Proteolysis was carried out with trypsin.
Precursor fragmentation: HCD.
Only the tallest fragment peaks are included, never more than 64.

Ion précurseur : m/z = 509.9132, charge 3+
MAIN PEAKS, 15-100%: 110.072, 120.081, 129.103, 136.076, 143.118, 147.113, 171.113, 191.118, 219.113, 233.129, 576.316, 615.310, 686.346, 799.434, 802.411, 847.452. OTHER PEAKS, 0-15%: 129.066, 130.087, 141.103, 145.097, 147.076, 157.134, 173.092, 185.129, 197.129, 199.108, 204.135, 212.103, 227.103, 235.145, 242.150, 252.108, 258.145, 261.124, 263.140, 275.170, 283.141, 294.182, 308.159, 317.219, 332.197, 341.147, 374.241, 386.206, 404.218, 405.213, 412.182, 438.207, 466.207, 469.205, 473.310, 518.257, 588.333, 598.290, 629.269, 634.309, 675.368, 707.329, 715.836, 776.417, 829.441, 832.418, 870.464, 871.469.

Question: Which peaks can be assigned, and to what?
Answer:
* 147.11 = y1
* 294.18 = y2
* 576.32 = y5
* 802.41 = y7
* 634.31 = y11^2+
* 715.84 = y12^2+
* 261.12 = b2
* 129.10 = y1-H2O
* 130.09 = y1-NH3
* 405.21 = y3-NH3
* 518.26 = y9-H2O^2+
* 707.33 = y12-NH3^2+
* 233.13 = a2
* 332.20 = a3
* 283.14 = int. PGQ
* 412.18 = int. EPGQ
* 466.21 = int. VDNH
* 110.07 = immonium H
* 120.08 = immonium F
* 136.08 = immonium Y

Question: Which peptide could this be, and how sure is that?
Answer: PYVDNHPEPGQFK (prob. 0.99)

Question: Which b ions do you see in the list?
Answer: b2.

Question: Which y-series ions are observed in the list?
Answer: y1, y2, y5, y7, y11 and y12.

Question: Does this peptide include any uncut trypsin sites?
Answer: No site was missed.